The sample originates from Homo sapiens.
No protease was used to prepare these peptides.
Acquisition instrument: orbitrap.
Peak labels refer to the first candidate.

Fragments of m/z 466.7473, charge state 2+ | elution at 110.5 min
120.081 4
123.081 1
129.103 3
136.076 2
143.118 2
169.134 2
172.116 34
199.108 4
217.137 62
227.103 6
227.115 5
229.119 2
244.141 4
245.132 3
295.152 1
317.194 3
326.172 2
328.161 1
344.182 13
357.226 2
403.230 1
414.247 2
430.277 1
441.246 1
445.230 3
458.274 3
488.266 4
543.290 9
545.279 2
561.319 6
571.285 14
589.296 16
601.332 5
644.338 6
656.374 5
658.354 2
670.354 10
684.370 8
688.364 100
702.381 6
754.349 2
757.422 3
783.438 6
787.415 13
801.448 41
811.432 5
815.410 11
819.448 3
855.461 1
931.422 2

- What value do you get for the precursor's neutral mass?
  Evaluating 2 × (m/z − 1.00728) gives 931.480 Da.

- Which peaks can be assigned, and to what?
  y3 at 344.182 | y4 at 445.230 | y5 at 601.332 | y6 at 688.364 | y7 at 801.448 | b2 at 245.132 | b4 at 488.266 | b7 at 815.410 | y2-H2O at 229.119 | y3-H2O at 326.172 | y6-H2O at 670.354 | y7-H2O at 783.438 | a2 at 217.137 | a7 at 787.415 | int. TP at 199.108 | int. PE at 227.103 | int. SR at 244.141 | int. ISR at 357.226 | int. ISRT at 458.274

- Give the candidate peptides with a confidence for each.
  MISRTPEV
ID confidence: 0.99
Close rivals: none found

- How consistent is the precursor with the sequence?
  The deviation from the calculated m/z of 466.7471 is +0.4 ppm.